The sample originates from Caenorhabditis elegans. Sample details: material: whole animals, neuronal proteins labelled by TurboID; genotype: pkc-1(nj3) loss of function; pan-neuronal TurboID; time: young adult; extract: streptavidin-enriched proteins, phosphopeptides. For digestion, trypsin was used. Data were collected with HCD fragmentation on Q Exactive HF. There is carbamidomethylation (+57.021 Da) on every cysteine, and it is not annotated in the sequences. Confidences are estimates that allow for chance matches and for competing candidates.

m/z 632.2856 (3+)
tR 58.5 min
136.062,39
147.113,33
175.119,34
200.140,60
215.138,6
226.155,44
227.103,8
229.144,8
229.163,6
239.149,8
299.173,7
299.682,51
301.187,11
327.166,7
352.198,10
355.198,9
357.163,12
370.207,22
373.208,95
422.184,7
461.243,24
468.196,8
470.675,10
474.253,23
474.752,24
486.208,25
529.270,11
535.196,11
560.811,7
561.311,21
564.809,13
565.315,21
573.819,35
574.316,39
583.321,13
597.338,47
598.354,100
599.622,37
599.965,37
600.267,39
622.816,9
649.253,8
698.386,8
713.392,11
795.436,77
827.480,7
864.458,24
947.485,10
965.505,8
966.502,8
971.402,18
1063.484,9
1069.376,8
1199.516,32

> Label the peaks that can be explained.
y1 +K 147.113, y3 +PE 373.208, y5 +PK 598.354, y5²⁺ 299.682, y6 +D 713.392, b4 529.270, b7²⁺ +S(+79.97)DE 470.675, b8 +E 1069.376, b8²⁺ 535.196, b10²⁺ +ID 649.253, y3-H2O 355.198, b6-H3PO4²⁺ 357.163, b8-H3PO4 971.402, b8-H3PO4²⁺ 486.208, b10-H3PO4 1199.516, b10-H3PO4²⁺ 600.267, prec-H3PO4³⁺ 599.622, internal PK 226.155, internal PE 227.103

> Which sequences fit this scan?
KREDS(+79.97)DEEIDPKPEK
Chance of being right: 99%
Competing matches: nothing close

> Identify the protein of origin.
Nuclear speckle splicing regulatory protein 1 homolog (ccdc-55, Q09252), residues 210 to 224.

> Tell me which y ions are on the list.
y1, y3, y5 and y6.

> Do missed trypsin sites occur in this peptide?
Missed cleavage count: 2; located after K1 and R2.